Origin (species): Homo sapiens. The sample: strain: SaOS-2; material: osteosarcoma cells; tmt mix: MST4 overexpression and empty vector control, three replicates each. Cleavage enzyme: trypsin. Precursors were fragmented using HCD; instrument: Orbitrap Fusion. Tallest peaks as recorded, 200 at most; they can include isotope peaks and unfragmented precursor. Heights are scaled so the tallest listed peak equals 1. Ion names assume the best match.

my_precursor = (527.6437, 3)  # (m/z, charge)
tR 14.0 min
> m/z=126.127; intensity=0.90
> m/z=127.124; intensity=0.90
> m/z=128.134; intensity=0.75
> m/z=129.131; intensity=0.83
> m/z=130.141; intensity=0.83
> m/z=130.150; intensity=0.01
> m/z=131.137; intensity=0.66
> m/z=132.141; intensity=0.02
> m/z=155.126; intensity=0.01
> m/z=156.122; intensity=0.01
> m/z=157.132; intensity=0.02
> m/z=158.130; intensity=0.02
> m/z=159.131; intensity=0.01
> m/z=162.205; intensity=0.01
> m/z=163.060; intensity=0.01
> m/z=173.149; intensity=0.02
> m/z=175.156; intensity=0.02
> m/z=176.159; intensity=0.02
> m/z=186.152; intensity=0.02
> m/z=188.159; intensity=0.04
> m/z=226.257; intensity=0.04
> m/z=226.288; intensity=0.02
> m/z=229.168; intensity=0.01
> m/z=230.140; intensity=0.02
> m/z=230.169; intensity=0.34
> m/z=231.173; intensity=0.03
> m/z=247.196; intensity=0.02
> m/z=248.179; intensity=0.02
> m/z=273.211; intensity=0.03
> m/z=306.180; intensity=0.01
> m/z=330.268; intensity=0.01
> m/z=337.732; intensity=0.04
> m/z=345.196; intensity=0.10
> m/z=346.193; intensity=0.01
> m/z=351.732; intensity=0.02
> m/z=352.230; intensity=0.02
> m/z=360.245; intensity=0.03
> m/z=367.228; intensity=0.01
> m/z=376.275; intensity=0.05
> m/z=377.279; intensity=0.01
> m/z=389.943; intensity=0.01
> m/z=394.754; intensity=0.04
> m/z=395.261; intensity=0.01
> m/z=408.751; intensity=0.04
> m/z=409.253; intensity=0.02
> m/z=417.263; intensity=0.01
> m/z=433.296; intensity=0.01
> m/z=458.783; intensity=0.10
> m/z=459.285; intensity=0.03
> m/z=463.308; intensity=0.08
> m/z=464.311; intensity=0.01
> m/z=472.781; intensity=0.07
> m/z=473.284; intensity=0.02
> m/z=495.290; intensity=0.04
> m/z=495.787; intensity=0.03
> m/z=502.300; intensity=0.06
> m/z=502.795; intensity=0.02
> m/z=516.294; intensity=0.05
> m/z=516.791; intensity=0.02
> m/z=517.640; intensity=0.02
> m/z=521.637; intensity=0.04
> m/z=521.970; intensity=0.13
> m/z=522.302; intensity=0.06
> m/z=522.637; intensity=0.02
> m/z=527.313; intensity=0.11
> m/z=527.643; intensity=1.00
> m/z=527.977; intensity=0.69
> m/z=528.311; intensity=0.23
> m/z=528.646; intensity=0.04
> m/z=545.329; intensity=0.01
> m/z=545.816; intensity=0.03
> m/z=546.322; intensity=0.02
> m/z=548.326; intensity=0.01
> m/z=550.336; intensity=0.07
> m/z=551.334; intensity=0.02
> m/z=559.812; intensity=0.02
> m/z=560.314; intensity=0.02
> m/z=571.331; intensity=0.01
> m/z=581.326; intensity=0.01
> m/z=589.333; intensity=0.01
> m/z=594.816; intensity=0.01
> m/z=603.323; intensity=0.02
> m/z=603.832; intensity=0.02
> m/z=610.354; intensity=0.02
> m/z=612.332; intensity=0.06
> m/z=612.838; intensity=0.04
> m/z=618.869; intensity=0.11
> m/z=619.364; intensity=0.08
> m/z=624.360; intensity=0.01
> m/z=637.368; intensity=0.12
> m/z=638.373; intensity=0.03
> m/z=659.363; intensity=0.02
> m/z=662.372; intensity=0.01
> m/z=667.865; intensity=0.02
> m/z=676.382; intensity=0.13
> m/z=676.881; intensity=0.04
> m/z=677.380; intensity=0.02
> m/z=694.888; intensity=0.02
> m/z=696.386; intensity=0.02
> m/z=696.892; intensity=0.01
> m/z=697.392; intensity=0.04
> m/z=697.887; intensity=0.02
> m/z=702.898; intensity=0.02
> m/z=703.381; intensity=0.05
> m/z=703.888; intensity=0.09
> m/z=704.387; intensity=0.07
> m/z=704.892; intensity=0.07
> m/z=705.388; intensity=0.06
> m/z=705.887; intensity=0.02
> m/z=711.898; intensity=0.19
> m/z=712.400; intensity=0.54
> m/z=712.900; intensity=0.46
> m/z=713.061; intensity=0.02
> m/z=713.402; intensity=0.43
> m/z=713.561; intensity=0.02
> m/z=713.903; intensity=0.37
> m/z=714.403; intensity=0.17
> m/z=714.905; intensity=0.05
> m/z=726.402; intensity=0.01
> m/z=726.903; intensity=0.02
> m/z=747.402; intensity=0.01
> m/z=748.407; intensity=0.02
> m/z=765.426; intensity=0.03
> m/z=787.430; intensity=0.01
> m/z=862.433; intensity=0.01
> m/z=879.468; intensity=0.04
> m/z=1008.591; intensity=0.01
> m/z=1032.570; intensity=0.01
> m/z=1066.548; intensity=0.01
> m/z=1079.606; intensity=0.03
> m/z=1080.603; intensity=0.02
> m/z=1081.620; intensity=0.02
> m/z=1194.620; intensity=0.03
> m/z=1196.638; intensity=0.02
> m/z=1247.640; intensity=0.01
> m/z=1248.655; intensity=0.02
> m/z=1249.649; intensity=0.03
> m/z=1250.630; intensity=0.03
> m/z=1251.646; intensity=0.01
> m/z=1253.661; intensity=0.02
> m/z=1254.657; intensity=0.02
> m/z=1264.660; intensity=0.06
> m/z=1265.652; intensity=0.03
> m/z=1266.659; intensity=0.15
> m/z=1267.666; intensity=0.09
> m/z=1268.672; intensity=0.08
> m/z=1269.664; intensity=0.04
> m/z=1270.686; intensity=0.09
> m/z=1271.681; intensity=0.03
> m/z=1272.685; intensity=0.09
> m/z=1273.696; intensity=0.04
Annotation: y1 376.28; y2 463.31; y3 550.34; y4 637.37; y5 765.43; y6 879.47; y7++ 618.87; b1 345.20; b2++ 351.73; b3++ 408.75; b4++ 472.78; b5++ 516.29; b6++ 559.81; b7++ 603.32; y5-NH3 748.41; y6-NH3 862.43; y7-NH3++ 610.35; b7-NH3++ 594.82; p-H2O+++ 521.64; p-NH3+++ 521.97; p+++ 527.64; cleaved tag 230.17; reporter 126.13; reporter 127.12; reporter 128.13; reporter 129.13; reporter 130.14; reporter 131.14; reporter 13C 132.14; cleaved tag 13C 231.17; b2++ 13C 352.23; y1 13C 377.28; b3++ 13C 409.25; y2 13C 464.31; b4++ 13C 473.28; b5++ 13C 516.79; p-NH3+++ 13C 522.30; p-NH3+++ 13C2 522.64; p+++ 13C 527.98; p+++ 13C2 528.31; p+++ 13C3 528.65; y3 13C 551.33; b6++ 13C 560.31; y7++ 13C 619.36; y4 13C 638.37
Proposed sequence: (tmt)-DK(tmt)NQSSSK(tmt) - very high
Monoisotopic mass: 1579.9138 Da
Share of listed intensity explained: 62%
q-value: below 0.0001
Source protein: Eukaryotic translation initiation factor 4E type 2 (EIF4E2, O60573)
Precursor neutral mass: 1579.909 Da
Order not fixed by the main ion series: none